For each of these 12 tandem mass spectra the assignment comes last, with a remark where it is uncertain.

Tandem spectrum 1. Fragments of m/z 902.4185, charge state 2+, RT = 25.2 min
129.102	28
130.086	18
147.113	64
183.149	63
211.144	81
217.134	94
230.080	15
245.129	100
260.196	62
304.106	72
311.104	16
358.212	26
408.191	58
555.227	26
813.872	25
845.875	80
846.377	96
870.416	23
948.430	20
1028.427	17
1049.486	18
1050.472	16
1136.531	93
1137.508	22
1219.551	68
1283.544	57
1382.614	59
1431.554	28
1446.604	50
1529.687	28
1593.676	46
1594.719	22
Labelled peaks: 129.102 (y1-H2O), 130.086 (y1-NH3), 147.113 (y1), 183.149 (a2), 211.144 (b2), 217.134 (internal PF-CO), 245.129 (internal PF), 260.196 (y2), 311.104 (internal YM[+15.9949]), 358.212 (b3), 408.191 (internal PFY), 555.227 (internal PFYM[+15.9949]), 813.872 (y13-CH4SO 2+), 845.875 (y13 2+), 846.377 (y13 2+ iso1), 870.416 (precursor-CH4SO 2+), 948.430 (y7), 1028.427 (b8), 1049.486 (y8), 1136.531 (y9), 1219.551 (y10-CH4SO), 1283.544 (y10), 1382.614 (y11-CH4SO), 1431.554 (b11), 1446.604 (y11), 1529.687 (y12-CH4SO), 1593.676 (y12)
First choice: IPFYM[+15.9949]STD[+57.0215]C[+57.0215]ENLLK
How sure: low, 45%
Competing matches: IPFYM[+15.9949]STDC[+57.0215]E[+57.0215]NLLK (very low, 30%)
The site of the modification is ambiguous.
Neutral mass: 1802.822 Da

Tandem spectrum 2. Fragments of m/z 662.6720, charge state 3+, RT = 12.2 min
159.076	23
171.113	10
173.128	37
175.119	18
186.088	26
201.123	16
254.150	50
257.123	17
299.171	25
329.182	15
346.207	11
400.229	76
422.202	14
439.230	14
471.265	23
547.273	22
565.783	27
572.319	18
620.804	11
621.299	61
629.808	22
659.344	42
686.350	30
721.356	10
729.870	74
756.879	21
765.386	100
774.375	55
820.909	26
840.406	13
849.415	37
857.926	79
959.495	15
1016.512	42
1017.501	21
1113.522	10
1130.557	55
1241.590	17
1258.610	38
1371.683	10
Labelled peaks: 159.076 (b2), 171.113 (internal LG), 173.128 (internal SL-CO), 175.119 (y1), 186.088 (internal GQ), 201.123 (internal SL), 254.150 (b3-H2O), 257.123 (internal GQA), 299.171 (internal LGQ), 329.182 (b4), 400.229 (y3), 439.230 (b5-H2O), 471.265 (y4), 565.783 (y10 2+), 572.319 (y5), 620.804 (y11-H2O 2+), 621.299 (y11-NH3 2+), 629.808 (y11 2+), 659.344 (y6), 686.350 (y12 2+), 721.356 (y13-NH3 2+), 729.870 (y13 2+), 756.879 (y14-NH3 2+), 765.386 (y14 2+), 774.375 (y7), 820.909 (y15-NH3 2+), 849.415 (y16-NH3 2+), 857.926 (y16 2+), 959.495 (y8), 1016.512 (y9), 1113.522 (y10-NH3), 1130.557 (y10), 1241.590 (y11-NH3), 1258.610 (y11), 1371.683 (y12)
First choice: ASLGQASIQNGK[+57.0215]DSTAPQR
How sure: high, 90%
Neutral mass: 1984.994 Da

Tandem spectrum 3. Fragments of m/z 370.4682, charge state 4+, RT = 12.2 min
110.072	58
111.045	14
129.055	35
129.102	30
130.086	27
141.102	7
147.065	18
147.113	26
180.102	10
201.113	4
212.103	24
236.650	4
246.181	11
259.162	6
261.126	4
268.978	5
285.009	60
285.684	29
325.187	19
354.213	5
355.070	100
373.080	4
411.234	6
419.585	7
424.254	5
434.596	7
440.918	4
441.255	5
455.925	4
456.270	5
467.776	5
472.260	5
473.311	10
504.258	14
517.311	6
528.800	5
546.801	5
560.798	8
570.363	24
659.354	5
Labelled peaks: 110.072 (imm. H), 129.102 (y1-H2O), 130.086 (y1-NH3), 147.113 (y1), 246.181 (y2), 261.126 (b2), 285.684 (y5 2+), 325.187 (internal PNI), 354.213 (y6 2+), 411.234 (y7 2+), 424.254 (internal PNIV), 455.925 (y11 3+), 467.776 (y8 2+), 473.311 (y4), 517.311 (y9 2+), 560.798 (b9 2+), 570.363 (y5)
First choice: IM[+15.9949]K[+57.0215]VLNHPNIVK
How sure: moderate, 65%
Competing matches: [+57.0215]-IM[+15.9949]KVLNHPNIVK (very low, 5%)
The site of the modification is ambiguous.
Neutral mass: 1477.844 Da

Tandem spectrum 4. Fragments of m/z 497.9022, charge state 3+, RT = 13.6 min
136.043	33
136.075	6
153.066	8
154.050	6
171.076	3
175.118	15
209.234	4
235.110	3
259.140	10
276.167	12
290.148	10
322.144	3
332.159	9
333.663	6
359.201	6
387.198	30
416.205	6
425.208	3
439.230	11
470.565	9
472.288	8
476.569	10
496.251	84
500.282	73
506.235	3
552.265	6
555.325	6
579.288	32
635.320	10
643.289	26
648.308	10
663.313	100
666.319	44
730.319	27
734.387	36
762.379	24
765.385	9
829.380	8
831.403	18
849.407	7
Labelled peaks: 136.075 (imm. Y), 175.118 (y1), 259.140 (y2-NH3), 276.167 (y2), 290.148 (y5-CH4SO 2+), 322.144 (y5 2+), 332.159 (b5 2+), 359.201 (a3), 387.198 (b3), 416.205 (b7-H2O 2+), 425.208 (b7 2+), 439.230 (y3), 472.288 (a4), 476.569 (precursor-CH4SO 3+), 496.251 (y4), 500.282 (b4), 579.288 (y5-CH4SO), 635.320 (a5), 643.289 (y5), 663.313 (b5), 666.319 (y6-CH4SO), 730.319 (y6), 734.387 (a6), 762.379 (b6), 765.385 (y7-CH4SO), 829.380 (y7), 831.403 (b7-H2O), 849.407 (b7)
First choice: RTELM[+31.9898]VSM[+15.9949]GYTR
How sure: high, 90%
Neutral mass: 1490.685 Da

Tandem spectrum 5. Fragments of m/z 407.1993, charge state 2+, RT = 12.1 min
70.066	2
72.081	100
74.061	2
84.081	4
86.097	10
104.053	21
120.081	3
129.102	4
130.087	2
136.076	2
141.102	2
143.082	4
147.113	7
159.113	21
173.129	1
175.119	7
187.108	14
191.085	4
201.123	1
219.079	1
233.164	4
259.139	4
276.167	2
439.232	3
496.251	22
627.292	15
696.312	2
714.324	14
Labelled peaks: 72.081 (imm. V), 74.061 (imm. T), 104.053 (imm. M), 136.076 (imm. Y), 159.113 (a2), 175.119 (y1), 187.108 (b2), 191.085 (internal SM-CO), 219.079 (internal SM), 259.139 (y2-NH3), 276.167 (y2), 439.232 (y3), 496.251 (y4), 627.292 (y5), 696.312 (y6-H2O), 714.324 (y6)
First choice: VSMGYTR
How sure: very high, 99%
Neutral mass: 812.384 Da; Peptide ends: one end was not made by the enzyme

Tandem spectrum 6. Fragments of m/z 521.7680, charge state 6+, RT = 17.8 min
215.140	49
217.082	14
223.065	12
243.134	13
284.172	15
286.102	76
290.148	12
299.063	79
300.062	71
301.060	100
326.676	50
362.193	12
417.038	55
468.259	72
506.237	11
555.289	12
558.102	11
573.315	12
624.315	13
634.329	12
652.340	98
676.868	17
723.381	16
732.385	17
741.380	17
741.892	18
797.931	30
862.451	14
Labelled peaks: 215.140 (internal TI), 217.082 (internal SE), 243.134 (internal EL), 284.172 (y2), 286.102 (b3-H2O), 326.676 (y6 2+), 362.193 (y7 2+), 468.259 (y4), 506.237 (internal PSPSH), 555.289 (y5), 624.315 (internal PRPSAD), 634.329 (y6-H2O), 652.340 (y6), 723.381 (y7)
First choice: SSELEGDTITLKPRPSADLTNSSAPSPSHK with an M+3 precursor
How sure: low, 60%
Neutral mass: 3124.564 Da (M+3 peak)

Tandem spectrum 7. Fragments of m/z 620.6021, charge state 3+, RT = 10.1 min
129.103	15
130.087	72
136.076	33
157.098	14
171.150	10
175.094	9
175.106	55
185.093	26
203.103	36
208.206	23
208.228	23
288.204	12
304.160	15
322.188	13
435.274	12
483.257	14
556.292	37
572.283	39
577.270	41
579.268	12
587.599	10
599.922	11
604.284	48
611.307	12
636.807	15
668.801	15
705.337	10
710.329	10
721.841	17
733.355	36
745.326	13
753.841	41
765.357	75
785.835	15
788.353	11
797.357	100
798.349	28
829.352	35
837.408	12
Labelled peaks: 175.106 (a2), 185.093 (b2-H2O), 203.103 (b2), 288.204 (y2), 604.284 (y9 2+), 668.801 (y10 2+), 753.841 (y12-CH4SO 2+), 785.835 (y12 2+), 797.357 (y13-CH4SO 2+), 829.352 (y13 2+)
First choice: TTSSM[+15.9949]EPNEM[+31.9898]MREIR
How sure: very low, 20%
Competing matches: TTSSM[+15.9949]EPNEMM[+31.9898]REIR (very low, 20%)
The site of the modification is ambiguous.
Neutral mass: 1858.784 Da

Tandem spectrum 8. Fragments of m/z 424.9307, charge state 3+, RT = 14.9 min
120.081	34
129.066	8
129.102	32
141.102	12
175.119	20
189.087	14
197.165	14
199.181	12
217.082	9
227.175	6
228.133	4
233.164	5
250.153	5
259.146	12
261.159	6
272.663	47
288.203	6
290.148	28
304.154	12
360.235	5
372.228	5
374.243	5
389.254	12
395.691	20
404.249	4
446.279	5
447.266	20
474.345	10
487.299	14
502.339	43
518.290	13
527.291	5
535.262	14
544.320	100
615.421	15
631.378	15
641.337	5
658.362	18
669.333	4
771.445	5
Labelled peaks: 120.081 (imm. F), 175.119 (y1), 199.181 (internal LI-CO), 227.175 (internal LI), 228.133 (internal LN), 233.164 (internal FL-CO), 259.146 (b2-NH3), 261.159 (internal FL), 272.663 (y4 2+), 360.235 (y2), 372.228 (b3-NH3), 374.243 (internal FLI), 389.254 (b3), 447.266 (y3), 474.345 (a4), 502.339 (b4), 527.291 (y4-NH3), 544.320 (y4), 615.421 (b5), 641.337 (y5-NH3), 658.362 (y5), 771.445 (y6)
First choice: KFLILNPSK[+57.0215]R
How sure: high, 90%
Neutral mass: 1271.770 Da

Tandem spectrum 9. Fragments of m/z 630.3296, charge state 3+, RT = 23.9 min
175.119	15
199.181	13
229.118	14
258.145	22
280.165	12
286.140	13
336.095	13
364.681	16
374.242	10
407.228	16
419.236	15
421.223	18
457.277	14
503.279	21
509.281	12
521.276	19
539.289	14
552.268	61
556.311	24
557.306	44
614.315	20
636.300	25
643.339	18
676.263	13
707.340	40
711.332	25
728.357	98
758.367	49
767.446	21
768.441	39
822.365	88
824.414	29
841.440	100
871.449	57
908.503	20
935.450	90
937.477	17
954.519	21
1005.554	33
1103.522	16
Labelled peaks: 229.118 (b2), 364.681 (b6 2+), 374.242 (y3), 421.223 (b7 2+), 457.277 (y4-CH4SO), 521.276 (y4), 614.315 (b5), 636.300 (y5), 643.339 (y6-CH4SO), 707.340 (y6), 711.332 (b6-NH3), 728.357 (b6), 758.367 (b13 2+), 822.365 (y7), 824.414 (b7-NH3), 841.440 (b7), 871.449 (y8-CH4SO), 935.450 (y8), 954.519 (b8)
First choice: DLK[+57.0215]AENLLLDADM[+15.9949]NIK
How sure: very low, 25%
Competing matches: D[+57.0215]LKAENLLLDADM[+15.9949]NIK (very low, 20%); DLKAE[+57.0215]NLLLDADM[+15.9949]NIK (very low, 15%); [+57.0215]-DLKAENLLLDADM[+15.9949]NIK (very low, 10%)
The site of the modification is ambiguous.
Neutral mass: 1887.967 Da

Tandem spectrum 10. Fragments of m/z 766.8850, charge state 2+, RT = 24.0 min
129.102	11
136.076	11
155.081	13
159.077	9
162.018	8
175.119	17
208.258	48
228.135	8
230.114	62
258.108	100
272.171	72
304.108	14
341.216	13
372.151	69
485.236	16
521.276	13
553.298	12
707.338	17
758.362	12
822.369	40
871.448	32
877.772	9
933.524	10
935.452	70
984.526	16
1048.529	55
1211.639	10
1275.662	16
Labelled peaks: 129.102 (y1-H2O), 228.135 (internal NL), 230.114 (a2), 258.108 (b2), 341.216 (internal NLL), 372.151 (b3), 485.236 (b4), 521.276 (y4), 707.338 (y6), 758.362 (precursor-NH3 2+), 822.369 (y7), 871.448 (y8-CH4SO), 935.452 (y8), 1048.529 (y9), 1275.662 (y11)
First choice: AE[+57.0215]NLLLDADM[+15.9949]NIK
How sure: low, 55%
Competing matches: [+57.0215]-AENLLLDADM[+15.9949]NIK (very low, 20%)
The site of the modification is ambiguous.
Neutral mass: 1531.755 Da

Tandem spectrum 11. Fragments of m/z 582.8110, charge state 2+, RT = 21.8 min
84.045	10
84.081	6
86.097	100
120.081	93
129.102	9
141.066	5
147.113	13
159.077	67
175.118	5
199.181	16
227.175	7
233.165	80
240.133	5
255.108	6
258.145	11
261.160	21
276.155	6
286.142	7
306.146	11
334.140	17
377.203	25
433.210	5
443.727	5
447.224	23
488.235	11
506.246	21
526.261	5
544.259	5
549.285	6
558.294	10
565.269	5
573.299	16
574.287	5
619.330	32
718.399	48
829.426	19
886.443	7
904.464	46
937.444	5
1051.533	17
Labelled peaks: 84.045 (imm. E-H2O), 84.081 (imm. K-NH3), 86.097 (imm. L/I), 120.081 (imm. F), 129.102 (y1-H2O), 147.113 (y1), 233.165 (a2), 258.145 (y2-H2O), 261.160 (b2), 276.155 (y2), 286.142 (internal E[+57.0215]V), 306.146 (internal FE[+57.0215]-CO), 334.140 (internal FE[+57.0215]), 377.203 (y3), 433.210 (internal FE[+57.0215]V), 443.727 (y7-H2O 2+), 447.224 (b3), 488.235 (y4-H2O), 506.246 (y4), 619.330 (y5), 718.399 (y6), 904.464 (y7), 1051.533 (y8)
First choice: LFE[+57.0215]VIETEK
How sure: high, 90%
Neutral mass: 1163.607 Da

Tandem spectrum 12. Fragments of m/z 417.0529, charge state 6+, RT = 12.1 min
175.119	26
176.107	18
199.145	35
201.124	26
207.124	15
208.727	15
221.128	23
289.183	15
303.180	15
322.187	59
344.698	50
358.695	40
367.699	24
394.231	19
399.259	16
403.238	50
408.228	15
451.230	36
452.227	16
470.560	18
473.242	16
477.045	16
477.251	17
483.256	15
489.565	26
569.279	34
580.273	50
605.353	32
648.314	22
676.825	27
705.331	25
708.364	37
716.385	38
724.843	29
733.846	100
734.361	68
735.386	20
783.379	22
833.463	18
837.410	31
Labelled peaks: no ion series assigned
First choice: no confident match
Neutral mass: 2496.274 Da

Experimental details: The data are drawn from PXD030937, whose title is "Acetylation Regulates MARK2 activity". Source species: Homo sapiens. The study tests whether the acetyltransferase CBP acetylates the tau kinase MARK2 and how this changes MARK2 phosphorylation. Catalytically inactive MARK2 (K82R) was expressed in 293A cells alone or together with wild-type CBP, immunopurified, gel-excised and mapped for acetylation and phosphorylation sites by LC-MS/MS. Conditions of this sample: strain: 293A; material: immunopurified MARK2 gel band from transfected cells; genotype: MARK2-K82R (kinase inactive) overexpression. Proteins were subjected to digestion with trypsin. Acquisition: HCD on Q Exactive HF.